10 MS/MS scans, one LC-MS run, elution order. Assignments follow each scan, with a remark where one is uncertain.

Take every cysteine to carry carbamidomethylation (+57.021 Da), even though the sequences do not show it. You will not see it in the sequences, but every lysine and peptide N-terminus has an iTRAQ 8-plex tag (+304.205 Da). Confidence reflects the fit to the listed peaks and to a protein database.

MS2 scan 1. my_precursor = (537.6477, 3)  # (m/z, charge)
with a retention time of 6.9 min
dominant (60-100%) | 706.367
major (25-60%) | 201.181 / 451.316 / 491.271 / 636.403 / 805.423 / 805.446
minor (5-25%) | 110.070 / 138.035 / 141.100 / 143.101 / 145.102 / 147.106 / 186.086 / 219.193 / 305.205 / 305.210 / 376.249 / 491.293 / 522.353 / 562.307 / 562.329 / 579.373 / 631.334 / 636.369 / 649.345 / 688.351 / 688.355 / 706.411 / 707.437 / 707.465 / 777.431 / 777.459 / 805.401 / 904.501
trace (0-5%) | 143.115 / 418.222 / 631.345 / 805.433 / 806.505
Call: ADASGVVAGGAK - 99%
Formula: C55[13C]14H119N19[15N]2O22; Precursor mass error: -2.2 ppm; Matched intensity: 56%; Bond coverage: 11 of 11; From protein: Uncharacterized protein (DS421_19g665770, A0A6B9VBK0); Termini: one end was not made by the enzyme
Annotated peaks:
186.09 → int AGG
305.21 → intact tag
376.25 → b1
451.32 → y1
491.27 → b2
522.35 → y2
562.31 → b3
579.37 → y3
631.33 → b4-H2O
636.40 → y4
649.35 → b4
688.36 → b5-H2O
706.37 → b5
707.44 → y5
805.43 → b6
806.51 → y6
904.50 → b7

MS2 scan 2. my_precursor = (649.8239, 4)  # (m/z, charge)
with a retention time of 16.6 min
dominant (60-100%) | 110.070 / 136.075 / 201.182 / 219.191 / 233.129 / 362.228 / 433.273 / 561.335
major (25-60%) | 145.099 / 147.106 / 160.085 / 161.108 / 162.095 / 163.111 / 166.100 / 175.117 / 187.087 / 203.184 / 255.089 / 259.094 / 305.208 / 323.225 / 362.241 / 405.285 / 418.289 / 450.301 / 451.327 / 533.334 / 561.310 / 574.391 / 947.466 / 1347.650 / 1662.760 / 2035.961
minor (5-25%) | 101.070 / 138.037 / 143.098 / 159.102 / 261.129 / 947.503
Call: GAQPYIAEDERN(+0.98)GMGNVSNLR - 60%
Annotated peaks:
101.07 → imm. Q
136.08 → imm. Y
175.12 → y1
362.23 → b1
433.27 → b2
533.33 → a3
561.34 → b3
947.47 → y9
1347.65 → y12
1662.76 → y15
2035.96 → y18

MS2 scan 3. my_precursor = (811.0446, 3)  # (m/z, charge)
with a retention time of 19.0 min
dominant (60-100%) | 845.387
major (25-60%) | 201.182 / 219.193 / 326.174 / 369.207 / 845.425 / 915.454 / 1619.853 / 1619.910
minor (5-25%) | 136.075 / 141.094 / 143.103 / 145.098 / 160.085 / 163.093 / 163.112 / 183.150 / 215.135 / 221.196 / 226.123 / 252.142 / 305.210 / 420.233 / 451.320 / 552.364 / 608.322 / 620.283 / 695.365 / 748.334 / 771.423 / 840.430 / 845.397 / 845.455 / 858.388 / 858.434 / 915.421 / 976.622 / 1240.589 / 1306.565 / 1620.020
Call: DSTSYGPLDCSVPQCGQ(+0.98)VR - 80%; DSTSYGPLDCSVPQ(+0.98)CGQVR - 5%
The site of the modification is ambiguous.
Annotated peaks, assuming the first:
136.08 → imm. Y
305.21 → intact tag
420.23 → b1
608.32 → b3
620.28 → y5
748.33 → y6
845.40 → y7
915.42 → b6
1240.59 → b9
1306.57 → y11

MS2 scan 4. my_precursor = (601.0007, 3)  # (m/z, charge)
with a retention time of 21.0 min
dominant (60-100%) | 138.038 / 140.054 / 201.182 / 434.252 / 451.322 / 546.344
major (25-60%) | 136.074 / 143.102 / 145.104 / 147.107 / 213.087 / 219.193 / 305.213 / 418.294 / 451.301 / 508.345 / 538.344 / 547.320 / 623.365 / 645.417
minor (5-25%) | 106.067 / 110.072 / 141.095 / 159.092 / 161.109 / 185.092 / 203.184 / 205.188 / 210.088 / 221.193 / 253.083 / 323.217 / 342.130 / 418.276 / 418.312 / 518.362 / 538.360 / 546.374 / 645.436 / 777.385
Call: not identified

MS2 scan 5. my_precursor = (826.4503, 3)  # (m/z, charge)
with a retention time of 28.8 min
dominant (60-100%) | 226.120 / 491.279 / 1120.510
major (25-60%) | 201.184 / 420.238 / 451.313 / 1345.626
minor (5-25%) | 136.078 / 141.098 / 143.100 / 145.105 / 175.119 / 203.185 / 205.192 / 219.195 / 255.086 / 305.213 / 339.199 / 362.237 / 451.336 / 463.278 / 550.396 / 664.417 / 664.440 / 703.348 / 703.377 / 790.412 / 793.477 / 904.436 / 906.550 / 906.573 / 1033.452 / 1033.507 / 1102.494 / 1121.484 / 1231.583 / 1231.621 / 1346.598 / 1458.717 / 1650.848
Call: GEPN(+0.98)SNESPQLLLENVK - 85%; GEPNSN(+0.98)ESPQLLLENVK - 15%
The site of the modification is ambiguous.
Formula: C93[13C]14H177N27[15N]2O37; Precursor mass error: +0.8 ppm; Matched intensity: 54%; Bond coverage: 12 of 16; From protein: Dipeptidylpeptidase IV N-terminal domain-containing protein (Ahy_A08g038268, A0A445BT13)
Annotated peaks, assuming the first:
226.12 → int PQ
305.21 → intact tag
362.24 → b1
451.31 → y1
463.28 → a2
491.28 → b2
550.40 → y2
664.44 → y3
703.35 → b4
793.48 → y4
904.44 → b6
906.55 → y5
1102.49 → b8-H2O
1120.51 → b8
1345.63 → b10
1458.72 → b11

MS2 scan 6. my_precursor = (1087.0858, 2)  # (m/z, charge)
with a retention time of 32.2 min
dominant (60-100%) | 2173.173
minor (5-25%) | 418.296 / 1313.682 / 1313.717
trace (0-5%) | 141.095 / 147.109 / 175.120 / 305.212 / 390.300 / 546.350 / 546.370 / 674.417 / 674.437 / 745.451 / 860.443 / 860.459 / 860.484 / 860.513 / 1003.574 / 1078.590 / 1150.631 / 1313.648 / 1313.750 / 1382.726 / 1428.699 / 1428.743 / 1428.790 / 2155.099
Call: IQQAN(+0.98)YFGSLTQASAIR - 90%
Formula: C89[13C]7H153N26[15N]O30; Precursor mass error: +4.1 ppm; Matched intensity: 24%; Bond coverage: 7 of 16
Annotated peaks:
175.12 → y1
305.21 → intact tag
390.30 → a1
418.30 → b1
546.35 → b2
674.42 → b3
745.45 → b4
860.48 → b5
1150.63 → y11
1313.68 → y12
1428.70 → y13

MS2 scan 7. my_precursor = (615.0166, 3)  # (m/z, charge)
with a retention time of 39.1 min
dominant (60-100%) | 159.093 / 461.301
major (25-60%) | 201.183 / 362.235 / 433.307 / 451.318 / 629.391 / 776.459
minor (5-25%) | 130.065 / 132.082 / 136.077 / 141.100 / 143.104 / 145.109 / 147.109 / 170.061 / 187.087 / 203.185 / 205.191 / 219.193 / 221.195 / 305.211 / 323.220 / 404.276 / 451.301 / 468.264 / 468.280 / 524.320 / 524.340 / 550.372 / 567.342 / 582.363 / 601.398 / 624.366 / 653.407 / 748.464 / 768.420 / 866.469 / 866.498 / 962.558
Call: GVPAFWLN(+0.98)AMK - 99%
Formula: C73[13C]14H135N19[15N]2O20S; Precursor mass error: -2.4 ppm; Matched intensity: 65%; Bond coverage: 9 of 10
Annotated peaks:
159.09 → imm. W
305.21 → intact tag
362.24 → b1
433.31 → a2
451.32 → y1
461.30 → b2
582.36 → y2
601.40 → a4
629.39 → b4
653.41 → y3
748.46 → a5
768.42 → y4
776.46 → b5
962.56 → b6

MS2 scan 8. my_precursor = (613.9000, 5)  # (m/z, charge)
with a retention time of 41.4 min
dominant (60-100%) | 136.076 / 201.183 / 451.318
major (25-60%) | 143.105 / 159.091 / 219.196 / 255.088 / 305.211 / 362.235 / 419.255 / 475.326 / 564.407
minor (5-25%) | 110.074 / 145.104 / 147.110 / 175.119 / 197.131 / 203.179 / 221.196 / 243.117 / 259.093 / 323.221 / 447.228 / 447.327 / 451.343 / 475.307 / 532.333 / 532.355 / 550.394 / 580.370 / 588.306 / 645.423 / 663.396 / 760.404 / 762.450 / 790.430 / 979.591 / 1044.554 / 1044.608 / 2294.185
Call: NIMEN(+0.98)PAWYTQYTPYQAEISQGR - 25%; NIMENPAWYTQYTPYQAEISQGR selected as M+1 - 20%
The 1 Da shift has two readings: isotope or deamidation.
Annotated peaks, assuming the first:
136.08 → imm. Y
159.09 → imm. W
175.12 → y1
305.21 → intact tag
419.26 → b1
447.23 → y4
532.33 → b2
760.40 → y7

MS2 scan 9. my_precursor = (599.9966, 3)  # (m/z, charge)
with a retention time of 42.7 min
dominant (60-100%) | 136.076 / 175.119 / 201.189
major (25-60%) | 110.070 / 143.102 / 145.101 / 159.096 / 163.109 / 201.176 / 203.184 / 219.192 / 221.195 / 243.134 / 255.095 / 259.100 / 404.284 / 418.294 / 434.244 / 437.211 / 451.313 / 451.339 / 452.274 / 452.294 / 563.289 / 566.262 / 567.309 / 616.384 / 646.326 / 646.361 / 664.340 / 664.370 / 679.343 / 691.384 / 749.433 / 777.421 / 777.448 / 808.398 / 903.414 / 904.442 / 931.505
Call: EETLVLEIEFDR selected as M+1 - 99%
Formula: C73[13C]7H129N18[15N]O27; Matched intensity: 32%; Bond coverage: 9 of 11; From protein: Tyrosinase copper-binding domain-containing protein (Ahy_A03g011634, A0A445DRA1)
Annotated peaks:
175.12 → y1
434.24 → b1
437.21 → y3
563.29 → b2
566.26 → y4
567.31 → y9++
646.33 → b3-H2O
664.34 → b3
679.34 → y5
749.43 → a4
777.42 → b4
808.40 → y6
904.44 → y7-NH3

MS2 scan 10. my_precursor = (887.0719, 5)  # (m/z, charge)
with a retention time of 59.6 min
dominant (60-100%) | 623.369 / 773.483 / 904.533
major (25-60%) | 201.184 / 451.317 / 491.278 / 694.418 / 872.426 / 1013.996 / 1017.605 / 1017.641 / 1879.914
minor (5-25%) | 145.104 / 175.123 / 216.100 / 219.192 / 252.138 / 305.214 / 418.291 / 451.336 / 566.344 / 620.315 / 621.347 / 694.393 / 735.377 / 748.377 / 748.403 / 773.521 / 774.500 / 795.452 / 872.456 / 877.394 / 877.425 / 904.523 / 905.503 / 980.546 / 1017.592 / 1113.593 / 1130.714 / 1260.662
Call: LAGGLGMILANTEEN(+0.98)GEELLADAHLLPATMVGQTAGDK selected as M+1 - 30%; LAGGLGMILANTEENGEELLADAHLLPATMVGQTAGDK selected as M+2 - 25%; LAGGLGMILANTEENGEELLADAHLIPATMVGQTAGDK selected as M+2 - 25%; LAGGLGMILAN(+0.98)TEENGEELLADAHLLPATMVGQTAGDK selected as M+1 - 5%
Annotated peaks, assuming the first:
305.21 → intact tag
418.29 → b1
451.32 → y1
566.34 → y2
623.37 → y3
773.48 → b6
795.45 → y5
904.52 → b7
905.50 → y6-H2O
1017.61 → b8

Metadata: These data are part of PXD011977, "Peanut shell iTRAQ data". organism=Arachis hypogaea. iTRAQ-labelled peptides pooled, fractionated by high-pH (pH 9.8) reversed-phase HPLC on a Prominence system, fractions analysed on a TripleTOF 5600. Recorded for this sample: run type: fraction series; material: shell; extract: high-pH reversed-phase peptide fraction; itraq channels: mixed treatment conditions. Proteins were proteolysed with trypsin. The data come from TripleTOF 5600.